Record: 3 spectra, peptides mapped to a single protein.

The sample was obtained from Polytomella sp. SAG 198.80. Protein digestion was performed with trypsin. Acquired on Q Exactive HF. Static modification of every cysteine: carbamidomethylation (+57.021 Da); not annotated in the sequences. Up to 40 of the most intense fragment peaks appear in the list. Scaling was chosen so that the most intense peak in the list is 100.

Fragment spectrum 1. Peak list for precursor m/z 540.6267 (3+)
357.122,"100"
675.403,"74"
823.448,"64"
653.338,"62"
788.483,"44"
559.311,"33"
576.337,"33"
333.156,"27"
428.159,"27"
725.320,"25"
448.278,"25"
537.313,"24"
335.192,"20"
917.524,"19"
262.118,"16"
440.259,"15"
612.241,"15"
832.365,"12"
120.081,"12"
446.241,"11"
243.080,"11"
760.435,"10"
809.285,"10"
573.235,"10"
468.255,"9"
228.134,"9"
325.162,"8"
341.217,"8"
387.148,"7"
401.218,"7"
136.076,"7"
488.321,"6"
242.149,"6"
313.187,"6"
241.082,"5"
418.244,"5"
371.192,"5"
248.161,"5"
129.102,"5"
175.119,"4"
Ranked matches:
1. FNAIQEELVQLSTK	99%
Peaks accounted for: 120.081 (imm. F) | 129.102 (y1-18) | 248.161 (y2) | 262.118 (b2) | 313.187 (internal AIQ) | 333.156 (b3) | 335.192 (y3) | 341.217 (internal LVQ) | 371.192 (internal IQE) | 387.148 (internal QEE) | 418.244 (a4) | 446.241 (b4) | 448.278 (y4) | 559.311 (y5-17) | 576.337 (y5) | 675.403 (y6) | 788.483 (y7) | 917.524 (y8)

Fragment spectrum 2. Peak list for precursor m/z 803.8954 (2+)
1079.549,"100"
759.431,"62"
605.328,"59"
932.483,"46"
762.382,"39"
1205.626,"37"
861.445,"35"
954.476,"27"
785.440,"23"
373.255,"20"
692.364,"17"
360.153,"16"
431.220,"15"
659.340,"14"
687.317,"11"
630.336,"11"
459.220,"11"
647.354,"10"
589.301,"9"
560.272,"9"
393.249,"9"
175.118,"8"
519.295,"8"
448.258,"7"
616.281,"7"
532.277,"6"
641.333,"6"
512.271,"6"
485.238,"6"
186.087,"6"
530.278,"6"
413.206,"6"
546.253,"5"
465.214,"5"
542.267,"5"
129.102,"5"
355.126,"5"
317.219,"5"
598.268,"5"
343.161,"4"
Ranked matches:
1. GQGEGVFAVDQAMAVK	99%
Peaks accounted for: 129.102 (y1-18) | 186.087 (b2) | 317.219 (y3) | 343.161 (internal VDQ) | 355.126 (b4-17) | 431.220 (y8^2+) | 448.258 (y4) | 519.295 (y5) | 630.336 (y6-17) | 647.354 (y6) | 762.382 (y7) | 861.445 (y8) | 932.483 (y9) | 1079.549 (y10)

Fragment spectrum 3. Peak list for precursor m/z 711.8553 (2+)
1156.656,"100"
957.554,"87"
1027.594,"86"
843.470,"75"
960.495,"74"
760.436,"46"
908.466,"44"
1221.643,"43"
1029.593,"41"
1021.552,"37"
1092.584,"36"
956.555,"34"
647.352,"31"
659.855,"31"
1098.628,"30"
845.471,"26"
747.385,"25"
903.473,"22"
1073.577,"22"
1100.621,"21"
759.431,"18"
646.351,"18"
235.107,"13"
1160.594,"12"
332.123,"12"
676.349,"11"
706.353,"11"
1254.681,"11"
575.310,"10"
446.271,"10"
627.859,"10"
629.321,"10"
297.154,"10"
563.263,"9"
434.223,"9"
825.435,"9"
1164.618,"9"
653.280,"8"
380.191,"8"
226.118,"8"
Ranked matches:
1. DFSLGGVALEGETK	99%
Peaks accounted for: 235.107 (a2) | 332.123 (b3-18) | 434.223 (y4) | 563.263 (y5) | 676.349 (y6) | 747.385 (y7) | 903.473 (y9) | 960.495 (y10) | 1073.577 (y11)

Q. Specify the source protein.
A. oligopeptidase A (PPAR00522_LOCUS4570, A0A7S0UST3, Polytomella parva).

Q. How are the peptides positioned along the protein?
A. DFSLGGVALEGETK (221-234), FNAIQEELVQLSTK (237-250), GQGEGVFAVDQAMAVK (679-694).

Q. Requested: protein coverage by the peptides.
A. 44 of 800 residues; coverage 6%.